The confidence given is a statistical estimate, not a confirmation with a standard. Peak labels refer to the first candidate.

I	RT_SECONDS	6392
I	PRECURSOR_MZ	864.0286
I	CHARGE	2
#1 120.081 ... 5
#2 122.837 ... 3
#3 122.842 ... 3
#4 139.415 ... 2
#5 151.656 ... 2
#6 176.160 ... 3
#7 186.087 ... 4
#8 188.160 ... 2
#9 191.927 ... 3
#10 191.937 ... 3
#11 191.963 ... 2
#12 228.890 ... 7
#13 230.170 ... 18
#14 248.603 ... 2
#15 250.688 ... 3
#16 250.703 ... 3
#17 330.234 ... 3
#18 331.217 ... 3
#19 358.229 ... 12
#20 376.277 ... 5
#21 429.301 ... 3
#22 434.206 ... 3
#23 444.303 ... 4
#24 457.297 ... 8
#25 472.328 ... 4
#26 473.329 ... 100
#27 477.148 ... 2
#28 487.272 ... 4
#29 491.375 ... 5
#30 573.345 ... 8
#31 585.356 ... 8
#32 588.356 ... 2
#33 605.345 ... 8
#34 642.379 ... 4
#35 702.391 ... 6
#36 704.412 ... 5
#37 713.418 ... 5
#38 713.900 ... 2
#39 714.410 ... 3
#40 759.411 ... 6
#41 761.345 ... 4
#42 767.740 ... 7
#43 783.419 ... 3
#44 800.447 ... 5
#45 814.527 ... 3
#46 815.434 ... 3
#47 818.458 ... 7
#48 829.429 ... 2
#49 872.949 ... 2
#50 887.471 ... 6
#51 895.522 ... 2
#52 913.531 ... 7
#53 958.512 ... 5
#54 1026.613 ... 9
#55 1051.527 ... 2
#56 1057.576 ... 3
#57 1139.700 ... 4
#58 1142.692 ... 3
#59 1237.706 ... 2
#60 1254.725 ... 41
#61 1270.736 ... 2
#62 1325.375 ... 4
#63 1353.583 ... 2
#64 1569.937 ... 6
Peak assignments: 376.28 [y1], 473.33 [y2], 588.36 [y3], 814.53 [y5], 1142.69 [y9], 358.23 [b1], 457.30 [b2], 585.36 [b3], 642.38 [b4], 713.42 [b5], 800.45 [b6], 913.53 [b7], 1026.61 [b8], 1139.70 [b9], 1254.73 [b10], 783.42 [b6-NH3], 895.52 [b7-H2O], 1237.71 [b10-NH3], 330.23 [a1], 429.30 [a2], 186.09 [internal-QG], 230.17 [intact tag]
Candidate peptides:
- [+229.1629]-QVQGASIILDPK[+229.1629] - high
Chemical formula: C72[13C]8H137N17[15N]2O22; Mass error: +1.8 ppm; Share of listed intensity explained: 60%; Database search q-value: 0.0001; Order not fixed by the main ion series: none

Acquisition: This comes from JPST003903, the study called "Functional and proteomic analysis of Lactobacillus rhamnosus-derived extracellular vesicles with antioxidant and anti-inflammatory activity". Sample species: Lacticaseibacillus rhamnosus. Enzymatic digestion was performed using trypsin. Fragmentation | HCD.